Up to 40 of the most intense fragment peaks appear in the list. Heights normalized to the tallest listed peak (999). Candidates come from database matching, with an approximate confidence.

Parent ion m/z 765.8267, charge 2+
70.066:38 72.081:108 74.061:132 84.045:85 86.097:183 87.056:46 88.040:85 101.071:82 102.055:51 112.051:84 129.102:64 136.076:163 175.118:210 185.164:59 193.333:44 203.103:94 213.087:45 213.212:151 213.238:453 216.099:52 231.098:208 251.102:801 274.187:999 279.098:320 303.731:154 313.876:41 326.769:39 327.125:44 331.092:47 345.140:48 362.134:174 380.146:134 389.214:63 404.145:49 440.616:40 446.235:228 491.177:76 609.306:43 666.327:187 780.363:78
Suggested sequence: DYTENQNGYGDVR (99%)
PTMs: none
Chemical formula: C63H91N19O26
Mass error: +0.4 ppm
Intensity explained: 74%
Bond coverage: 8 of 12
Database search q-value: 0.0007
Protein: Methionine aminopeptidase (map, A0A3F3GYI9)
Neutral mass: 1529.639 Da
Specificity: one end was not made by the enzyme
Order not fixed by the main ion series: D1-Y2, E4-Q6, G8-Y9
Identified fragments:
- y1, 175.118
- y2, 274.187
- y3, 389.214
- y4, 446.235
- y6, 666.327
- y7, 780.363
- b2, 279.098
- b3, 380.146
- b3-H2O, 362.134
- b4-H2O, 491.177
- a1, 88.040
- a2, 251.102
- TE-CO internal, 203.103
- TE-H2O internal, 213.087
- TE internal, 231.098
- TEN internal, 345.140
- immonium V, 72.081
- immonium T, 74.061
- immonium E-H2O, 84.045
- immonium N, 87.056
- immonium Q, 101.071
- immonium E, 102.055
- immonium Y, 136.076

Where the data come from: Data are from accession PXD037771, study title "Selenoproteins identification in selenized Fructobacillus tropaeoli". Taxonomy: Fructobacillus tropaeoli. Sample conditions: strain: CRL 2034; material: cell-free extract; medium: MRSf; time: 24 h growth; extract: size-exclusion chromatography selenium peak fraction, trypsin digest. Protease for the digest: trypsin. Acquisition details: instrument Q Exactive HF, fragmentation HCD.